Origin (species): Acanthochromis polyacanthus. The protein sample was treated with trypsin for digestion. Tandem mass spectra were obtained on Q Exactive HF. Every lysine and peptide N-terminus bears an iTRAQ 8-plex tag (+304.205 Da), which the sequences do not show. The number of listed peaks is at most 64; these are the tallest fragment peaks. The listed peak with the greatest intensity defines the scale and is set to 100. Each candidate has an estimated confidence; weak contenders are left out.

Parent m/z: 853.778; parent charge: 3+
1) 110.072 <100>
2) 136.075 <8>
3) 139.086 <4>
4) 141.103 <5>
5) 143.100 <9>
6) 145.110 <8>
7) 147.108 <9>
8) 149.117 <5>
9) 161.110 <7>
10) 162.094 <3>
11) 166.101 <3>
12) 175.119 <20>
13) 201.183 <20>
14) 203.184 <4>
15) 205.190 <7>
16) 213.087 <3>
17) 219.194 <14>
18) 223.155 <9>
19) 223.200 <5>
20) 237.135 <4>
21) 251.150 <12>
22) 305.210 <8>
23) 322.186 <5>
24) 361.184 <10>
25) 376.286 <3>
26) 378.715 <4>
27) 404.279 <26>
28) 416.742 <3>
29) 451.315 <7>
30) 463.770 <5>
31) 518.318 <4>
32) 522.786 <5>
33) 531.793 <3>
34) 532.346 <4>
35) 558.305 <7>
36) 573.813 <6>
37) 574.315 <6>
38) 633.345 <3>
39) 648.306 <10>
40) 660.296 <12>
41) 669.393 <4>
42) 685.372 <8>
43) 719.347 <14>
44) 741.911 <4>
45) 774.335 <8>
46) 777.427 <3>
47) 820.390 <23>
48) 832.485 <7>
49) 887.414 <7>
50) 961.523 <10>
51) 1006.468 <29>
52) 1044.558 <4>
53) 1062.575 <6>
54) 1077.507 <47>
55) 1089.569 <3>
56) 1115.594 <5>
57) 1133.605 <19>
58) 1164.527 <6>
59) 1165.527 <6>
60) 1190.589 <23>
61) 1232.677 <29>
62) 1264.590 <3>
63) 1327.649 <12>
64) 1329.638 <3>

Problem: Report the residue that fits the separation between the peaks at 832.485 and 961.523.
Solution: The two peaks differ by 129.038; this matches glutamate (E), residue mass 129.043.

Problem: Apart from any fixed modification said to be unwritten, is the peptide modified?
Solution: No.

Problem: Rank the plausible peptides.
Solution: VNSNLETAVHLAWTAGSNNTR
ID confidence: 0.99

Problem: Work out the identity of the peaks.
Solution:
mz,ion
175.119,y1
648.306,y6
719.347,y7
820.390,y8
1006.468,y9
1077.507,y10
1190.589,y11
1327.649,y12
404.279,b1
518.318,b2
832.485,b5
961.523,b6
1062.575,b7
1133.605,b8
1232.677,b9
685.372,b10^2
741.911,b11^2
777.427,b12^2
1044.558,b7-H2O
1115.594,b8-H2O
376.286,a1
223.155,int. HL-CO
237.135,int. VH
251.150,int. HL
322.186,int. HLA
110.072,immonium H
305.210,whole tag

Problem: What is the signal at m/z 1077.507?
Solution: m/z 1077.507: y10, the last 10 residues (AWTAGSNNTR), charge 1+.

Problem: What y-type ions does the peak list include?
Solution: y1, y6, y7, y8, y9, y10, y11 and y12.

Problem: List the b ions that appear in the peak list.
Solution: b1, b2, b5, b6, b7, b8, b9, b10, b11 and b12.